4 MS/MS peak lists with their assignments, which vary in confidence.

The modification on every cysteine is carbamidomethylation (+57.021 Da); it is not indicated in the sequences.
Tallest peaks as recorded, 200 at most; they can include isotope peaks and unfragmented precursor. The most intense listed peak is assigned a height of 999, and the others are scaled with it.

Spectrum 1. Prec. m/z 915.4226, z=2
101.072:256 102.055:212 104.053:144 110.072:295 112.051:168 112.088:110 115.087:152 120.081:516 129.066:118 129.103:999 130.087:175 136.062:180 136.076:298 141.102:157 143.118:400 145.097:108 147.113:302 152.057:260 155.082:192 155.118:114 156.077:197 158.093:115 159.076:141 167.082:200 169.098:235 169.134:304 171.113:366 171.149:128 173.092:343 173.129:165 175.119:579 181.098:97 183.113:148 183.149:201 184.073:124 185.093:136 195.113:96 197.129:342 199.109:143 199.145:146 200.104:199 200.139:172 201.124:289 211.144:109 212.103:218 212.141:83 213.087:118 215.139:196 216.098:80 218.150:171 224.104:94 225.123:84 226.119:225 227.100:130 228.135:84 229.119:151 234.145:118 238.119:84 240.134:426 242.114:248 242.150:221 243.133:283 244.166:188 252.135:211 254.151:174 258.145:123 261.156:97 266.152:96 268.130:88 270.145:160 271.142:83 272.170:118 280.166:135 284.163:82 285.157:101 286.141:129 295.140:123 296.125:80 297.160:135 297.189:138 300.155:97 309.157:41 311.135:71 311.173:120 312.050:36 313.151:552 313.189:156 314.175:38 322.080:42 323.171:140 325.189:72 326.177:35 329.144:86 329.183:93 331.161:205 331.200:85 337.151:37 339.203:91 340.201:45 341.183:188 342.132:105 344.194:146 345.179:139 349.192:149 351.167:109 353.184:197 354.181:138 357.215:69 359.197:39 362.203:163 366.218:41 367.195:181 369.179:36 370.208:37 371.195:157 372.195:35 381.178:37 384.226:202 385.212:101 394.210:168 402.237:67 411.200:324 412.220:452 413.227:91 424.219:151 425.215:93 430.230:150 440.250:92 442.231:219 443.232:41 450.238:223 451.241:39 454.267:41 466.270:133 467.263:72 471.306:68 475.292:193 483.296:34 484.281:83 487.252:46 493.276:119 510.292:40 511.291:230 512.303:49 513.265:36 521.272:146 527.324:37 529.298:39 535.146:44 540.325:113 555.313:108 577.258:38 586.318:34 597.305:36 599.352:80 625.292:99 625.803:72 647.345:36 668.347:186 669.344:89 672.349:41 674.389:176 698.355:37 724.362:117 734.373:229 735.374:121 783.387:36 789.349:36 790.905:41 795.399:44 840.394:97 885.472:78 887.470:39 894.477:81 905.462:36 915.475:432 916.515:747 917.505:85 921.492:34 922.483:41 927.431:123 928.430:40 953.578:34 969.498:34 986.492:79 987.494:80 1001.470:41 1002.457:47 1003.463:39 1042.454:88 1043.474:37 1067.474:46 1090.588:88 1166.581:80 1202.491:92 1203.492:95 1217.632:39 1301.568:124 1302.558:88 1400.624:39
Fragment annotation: y1+ (147.113) | y2+ (218.150) | y3+ (349.192) | y4+ (450.238) | y5+ (521.272) | y6+ (668.347) | y8+ (840.394) | y9+ (927.431) | y10+ (1042.454) | y11+ (1202.491) | y13+ (1400.624) | b2+ (173.092) | b4+ (331.161) | b5+ (430.230) | b6+ (529.298) | y1-H2O+ (129.103) | y1-NH3+ (130.087) | y2-H2O+ (200.139) | y2-NH3+ (201.124) | b2-H2O+ (155.082) | b3-H2O+ (212.103) | b4-H2O+ (313.151) | b5-H2O+ (412.220) | b6-H2O+ (511.291) | a2+ (145.097) | a5+ (402.237) | internal-GTV-H2O (240.134) | internal-GTV (258.145) | internal-GTVV (357.215) | imm M (104.053) | imm F (120.081) | b5-H2O+ iso1 (413.227) | y4+ iso1 (451.241) | y6+ iso1 (669.344) | y9+ iso1 (928.430) | y11+ iso1 (1203.492)
Candidates:
#1 ATGTVVVCDSGDFATMAK (confidence 99%)
Calculated mass: 1828.8335 Da
Error: -1.6 ppm
From protein: Transaldolase (NCU02136, Q7SE40)

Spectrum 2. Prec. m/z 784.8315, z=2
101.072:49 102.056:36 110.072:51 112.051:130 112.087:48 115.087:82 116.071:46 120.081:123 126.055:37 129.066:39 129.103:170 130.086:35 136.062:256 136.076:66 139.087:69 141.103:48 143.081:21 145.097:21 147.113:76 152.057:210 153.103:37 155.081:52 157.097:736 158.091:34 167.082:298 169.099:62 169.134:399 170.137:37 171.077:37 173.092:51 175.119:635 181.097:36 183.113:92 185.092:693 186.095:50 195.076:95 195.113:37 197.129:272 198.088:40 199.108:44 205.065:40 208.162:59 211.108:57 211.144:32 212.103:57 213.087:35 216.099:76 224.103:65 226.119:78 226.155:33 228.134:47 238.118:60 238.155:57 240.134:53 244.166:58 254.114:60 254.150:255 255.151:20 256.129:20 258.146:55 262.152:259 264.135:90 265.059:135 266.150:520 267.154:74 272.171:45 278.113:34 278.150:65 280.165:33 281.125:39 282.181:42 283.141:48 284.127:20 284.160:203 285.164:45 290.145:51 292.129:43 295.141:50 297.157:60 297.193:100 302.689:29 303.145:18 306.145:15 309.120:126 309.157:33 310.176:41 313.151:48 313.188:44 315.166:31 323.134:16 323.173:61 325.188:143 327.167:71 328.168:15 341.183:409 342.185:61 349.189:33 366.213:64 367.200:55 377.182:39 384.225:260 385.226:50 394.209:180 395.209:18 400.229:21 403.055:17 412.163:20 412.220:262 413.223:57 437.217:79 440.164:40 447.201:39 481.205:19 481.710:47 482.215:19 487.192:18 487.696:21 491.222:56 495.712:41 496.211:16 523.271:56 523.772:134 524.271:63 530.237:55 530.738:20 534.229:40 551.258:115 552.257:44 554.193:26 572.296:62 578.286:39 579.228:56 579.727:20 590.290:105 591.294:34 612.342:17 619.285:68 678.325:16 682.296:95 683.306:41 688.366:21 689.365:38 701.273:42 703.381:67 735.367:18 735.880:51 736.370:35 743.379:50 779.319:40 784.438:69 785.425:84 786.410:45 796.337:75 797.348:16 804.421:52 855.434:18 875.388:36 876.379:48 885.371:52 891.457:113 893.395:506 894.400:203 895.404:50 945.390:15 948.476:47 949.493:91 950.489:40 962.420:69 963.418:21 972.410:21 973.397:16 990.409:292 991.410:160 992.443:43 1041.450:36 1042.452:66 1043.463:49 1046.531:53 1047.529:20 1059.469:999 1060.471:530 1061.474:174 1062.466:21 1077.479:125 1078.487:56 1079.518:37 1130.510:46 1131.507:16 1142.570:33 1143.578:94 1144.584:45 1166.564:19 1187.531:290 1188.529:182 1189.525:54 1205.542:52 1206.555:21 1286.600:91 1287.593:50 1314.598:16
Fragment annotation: y1+ (175.119) | y2+ (290.145) | y3+ (437.217) | y4+ (551.258) | y5+ (682.296) | y6+ (796.337) | y7+ (893.395) | y7++ (447.201) | y9++ (579.228) | b2+ (185.092) | b3+ (284.160) | b4+ (341.183) | b5+ (412.220) | y1-NH3+ (158.091) | y4-NH3+ (534.229) | y6-NH3+ (779.319) | y7-H2O+ (875.388) | y7-NH3+ (876.379) | y8-H3PO4+ (962.420) | y8-H3PO4++ (481.710) | y9-H3PO4+ (1059.469) | y9-H3PO4++ (530.237) | y10-H3PO4+ (1130.510) | y11-H3PO4+ (1187.531) | y12-H3PO4+ (1286.600) | b2-H2O+ (167.082) | b3-H2O+ (266.150) | b4-H2O+ (323.173) | b5-H2O+ (394.209) | b7-H3PO4+ (578.286) | a2+ (157.097) | a4+ (313.188) | a5+ (384.225) | internal-GA-CO (101.072) | internal-GA (129.066) | internal-AP-CO (141.103) | internal-AP (169.099) | internal-PV-CO (169.134) | internal-PV (197.129) | internal-PN (212.103) | internal-GAP (226.119) | internal-VGA (228.134) | internal-PVG (254.150) | internal-PS(ph) (265.059) | internal-PVGA (325.188) | imm R-NH3 (112.087) | imm F (120.081) | internal-PV-CO iso1 (170.137) | b2+ iso1 (186.095) | internal-PVG iso1 (255.151) | b3-H2O+ iso1 (267.154) | b3+ iso1 (285.164) | b4+ iso1 (342.185) | a5+ iso1 (385.226) | b5-H2O+ iso1 (395.209) | b5+ iso1 (413.223) | y8-H3PO4++ iso1 (482.215) | y9-H3PO4++ iso1 (530.738) | y4+ iso1 (552.257) | y9++ iso1 (579.727) | y7+ iso1 (894.400) | y7+ iso2 (895.404) | y8-H3PO4+ iso1 (963.418) | y9-H3PO4+ iso1 (1060.471) | y9-H3PO4+ iso2 (1061.474) | y10-H3PO4+ iso1 (1131.507) | y11-H3PO4+ iso1 (1188.529) | y11-H3PO4+ iso2 (1189.525) | y12-H3PO4+ iso1 (1287.593)
Candidates:
#1 SPVGAPS(ph)PNMNFDR (confidence 99%)
Calculated mass: 1567.6490 Da
Error: -0.4 ppm
From protein: PH domain-containing protein (NCU02425, V5IKZ9)

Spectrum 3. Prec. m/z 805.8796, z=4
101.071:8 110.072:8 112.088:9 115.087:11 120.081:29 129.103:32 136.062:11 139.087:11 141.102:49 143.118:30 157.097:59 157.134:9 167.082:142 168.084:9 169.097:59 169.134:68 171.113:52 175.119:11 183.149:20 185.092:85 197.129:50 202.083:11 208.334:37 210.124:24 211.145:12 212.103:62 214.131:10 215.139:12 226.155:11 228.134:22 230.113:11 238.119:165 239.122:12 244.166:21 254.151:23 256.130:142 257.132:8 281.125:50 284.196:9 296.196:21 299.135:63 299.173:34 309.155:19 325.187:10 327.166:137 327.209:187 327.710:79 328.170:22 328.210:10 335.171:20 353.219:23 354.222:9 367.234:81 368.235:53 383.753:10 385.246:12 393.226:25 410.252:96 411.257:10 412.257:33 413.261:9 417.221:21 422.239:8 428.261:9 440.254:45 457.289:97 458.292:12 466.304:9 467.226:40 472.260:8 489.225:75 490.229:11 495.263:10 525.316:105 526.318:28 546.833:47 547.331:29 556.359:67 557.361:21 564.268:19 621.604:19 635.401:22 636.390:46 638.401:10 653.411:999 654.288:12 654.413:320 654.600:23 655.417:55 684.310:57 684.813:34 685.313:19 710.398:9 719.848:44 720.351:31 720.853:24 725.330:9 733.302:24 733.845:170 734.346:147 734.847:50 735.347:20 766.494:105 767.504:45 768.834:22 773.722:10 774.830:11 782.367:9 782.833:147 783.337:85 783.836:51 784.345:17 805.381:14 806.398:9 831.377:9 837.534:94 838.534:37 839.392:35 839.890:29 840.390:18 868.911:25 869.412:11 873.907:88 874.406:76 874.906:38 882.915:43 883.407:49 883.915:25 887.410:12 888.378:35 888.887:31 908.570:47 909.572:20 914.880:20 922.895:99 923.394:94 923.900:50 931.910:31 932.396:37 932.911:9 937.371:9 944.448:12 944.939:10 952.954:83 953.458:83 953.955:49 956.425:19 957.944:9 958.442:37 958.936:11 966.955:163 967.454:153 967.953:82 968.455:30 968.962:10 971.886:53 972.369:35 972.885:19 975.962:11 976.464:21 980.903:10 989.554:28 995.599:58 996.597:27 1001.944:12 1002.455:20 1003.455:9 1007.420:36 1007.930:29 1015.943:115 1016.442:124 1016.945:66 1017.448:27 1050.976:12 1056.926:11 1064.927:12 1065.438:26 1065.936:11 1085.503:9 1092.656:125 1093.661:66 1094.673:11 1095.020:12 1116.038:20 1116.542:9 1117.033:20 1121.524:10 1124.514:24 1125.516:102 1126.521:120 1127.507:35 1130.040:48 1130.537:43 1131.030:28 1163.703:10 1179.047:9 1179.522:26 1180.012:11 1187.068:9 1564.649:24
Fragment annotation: y2+ (244.166) | y4+ (457.289) | y5+ (556.359) | y6+ (653.411) | y6++ (327.209) | y7+ (766.494) | y7++ (383.753) | y8+ (837.534) | y9+ (908.570) | y10+ (995.599) | y11+ (1092.656) | y11++ (546.833) | y12+ (1163.703) | b2+ (202.083) | b4+ (489.225) | b8+ (887.410) | b16++ (937.371) | b19++ (1064.927) | y1-H2O+ (129.103) | y2-H2O+ (226.155) | y6-NH3+ (636.390) | b9-H3PO4+ (956.425) | b13-H3PO4++ (733.302) | b14-H3PO4+ (1564.649) | b14-H3PO4++ (782.833) | b16-H3PO4++ (888.378) | b17-H2O++ (971.886) | b17-NH3++ (972.369) | b19-H3PO4++ (1015.943) | internal-PA-CO (141.102) | internal-VG (157.097) | internal-SP-H2O (167.082) | internal-PA (169.097) | internal-VP-CO (169.134) | internal-LP-CO (183.149) | internal-SP (185.092) | internal-VP (197.129) | internal-LP (211.145) | internal-PN (212.103) | internal-GR (214.131) | internal-SAA (230.113) | internal-SPA-H2O (238.119) | internal-PVG (254.151) | internal-SPA (256.130) | internal-PNS-H2O (281.125) | internal-PNS (299.135) | internal-APSA (327.166) | internal-AALP (353.219) | internal-LPVG (367.234) | internal-PVGR (410.252) | internal-PSAAL (440.254) | internal-PNSPA (467.226) | imm R-NH3 (112.088) | internal-SP-H2O iso1 (168.084) | internal-SPA-H2O iso1 (239.122) | internal-SPA iso1 (257.132) | y6++ iso1 (327.710) | internal-APSA iso1 (328.170) | y6++ iso2 (328.210) | internal-AALP iso1 (354.222) | internal-PVGR iso1 (411.257) | y4+ iso1 (458.292) | b4+ iso1 (490.229) | y11++ iso1 (547.331) | y5+ iso1 (557.361) | y6+ iso1 (654.413) | y6+ iso2 (655.417) | y7+ iso1 (767.504) | b14-H3PO4++ iso1 (783.337) | b14-H3PO4++ iso2 (783.836) | y8+ iso1 (838.534) | b16-H3PO4++ iso1 (888.887) | y9+ iso1 (909.572) | y10+ iso1 (996.597) | b19-H3PO4++ iso1 (1016.442) | b19-H3PO4++ iso2 (1016.945) | b19-H3PO4++ iso3 (1017.448) | b19++ iso1 (1065.438) | b19++ iso2 (1065.936) | y11+ iso1 (1093.661) | y11+ iso2 (1094.673)
Candidates:
#1 NSMRPATES(ph)REGS(ph)VPNSPAPSAALPVGRPK (confidence 80%)
#2 NSMRPAT(ph)ESREGS(ph)VPNSPAPSAALPVGRPK (confidence 10%)
From protein: Translation initiation factor 4B (NCU00457, Q7RXY7)

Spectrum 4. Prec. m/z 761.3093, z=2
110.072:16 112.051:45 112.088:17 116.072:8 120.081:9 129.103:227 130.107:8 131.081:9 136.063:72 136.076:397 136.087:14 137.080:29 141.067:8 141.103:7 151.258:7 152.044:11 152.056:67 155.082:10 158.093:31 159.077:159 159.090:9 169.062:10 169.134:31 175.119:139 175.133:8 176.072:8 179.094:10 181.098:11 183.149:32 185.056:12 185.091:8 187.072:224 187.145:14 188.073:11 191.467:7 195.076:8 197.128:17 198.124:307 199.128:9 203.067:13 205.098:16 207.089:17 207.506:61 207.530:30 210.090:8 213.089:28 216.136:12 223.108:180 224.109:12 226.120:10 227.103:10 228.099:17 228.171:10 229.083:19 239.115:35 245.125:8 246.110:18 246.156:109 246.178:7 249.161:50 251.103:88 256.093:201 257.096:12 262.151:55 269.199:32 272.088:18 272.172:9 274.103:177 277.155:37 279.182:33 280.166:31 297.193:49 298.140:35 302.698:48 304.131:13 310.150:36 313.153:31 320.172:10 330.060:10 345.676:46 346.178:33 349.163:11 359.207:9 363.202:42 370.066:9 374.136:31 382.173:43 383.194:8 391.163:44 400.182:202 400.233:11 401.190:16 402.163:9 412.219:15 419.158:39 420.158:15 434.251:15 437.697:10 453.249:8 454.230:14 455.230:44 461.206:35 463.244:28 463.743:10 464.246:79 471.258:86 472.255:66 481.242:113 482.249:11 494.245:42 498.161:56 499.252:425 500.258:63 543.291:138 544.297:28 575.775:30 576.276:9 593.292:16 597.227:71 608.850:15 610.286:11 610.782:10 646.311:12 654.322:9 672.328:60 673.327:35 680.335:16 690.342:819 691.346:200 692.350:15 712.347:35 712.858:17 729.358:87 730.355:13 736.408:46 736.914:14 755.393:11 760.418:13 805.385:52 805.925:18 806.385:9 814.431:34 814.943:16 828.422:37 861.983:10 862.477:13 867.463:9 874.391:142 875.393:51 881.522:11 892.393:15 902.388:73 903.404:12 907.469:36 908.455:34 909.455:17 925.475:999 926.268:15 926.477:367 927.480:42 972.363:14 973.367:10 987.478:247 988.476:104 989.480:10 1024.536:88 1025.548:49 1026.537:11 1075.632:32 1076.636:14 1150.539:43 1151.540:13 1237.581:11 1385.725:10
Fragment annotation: y1+ (175.119) | y2+ (262.151) | y3+ (363.202) | y4+ (464.246) | y5+ (593.292) | y6+ (690.342) | y6++ (345.676) | y8+ (972.363) | b2+ (187.072) | b3+ (274.103) | y1-NH3+ (158.093) | y2-NH3+ (245.125) | y6-H2O+ (672.328) | y8-H3PO4+ (874.391) | y8-H3PO4++ (437.697) | y9-H3PO4+ (987.478) | y9-H3PO4++ (494.245) | y10-H3PO4+ (1150.539) | y10-H3PO4++ (575.775) | y11-H3PO4+ (1237.581) | b2-H2O+ (169.062) | b3-H2O+ (256.093) | b4-H2O+ (419.158) | a2+ (159.077) | a3+ (246.110) | imm R-NH3 (112.088) | imm Y (136.076) | imm Y iso1 (137.080) | b2+ iso1 (188.073) | b3-H2O+ iso1 (257.096) | y6++ iso1 (346.178) | b4-H2O+ iso1 (420.158) | y10-H3PO4++ iso1 (576.276) | y6-H2O+ iso1 (673.327) | y6+ iso1 (691.346) | y6+ iso2 (692.350) | y8-H3PO4+ iso1 (875.393) | y8+ iso1 (973.367) | y9-H3PO4+ iso1 (988.476) | y9-H3PO4+ iso2 (989.480) | y10-H3PO4+ iso1 (1151.540)
Candidates:
#1 DASYLS(ph)DPETTSR (confidence 99%)
Calculated mass: 1520.6032 Da
Error: +0.6 ppm
From protein: WH2 domain-containing protein (NCU03089, Q7SCZ7)

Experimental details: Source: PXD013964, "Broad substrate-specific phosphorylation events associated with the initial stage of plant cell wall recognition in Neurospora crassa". The specimen is from Neurospora crassa. The proteins had been digested by trypsin. The instrument in this experiment was Q Exactive.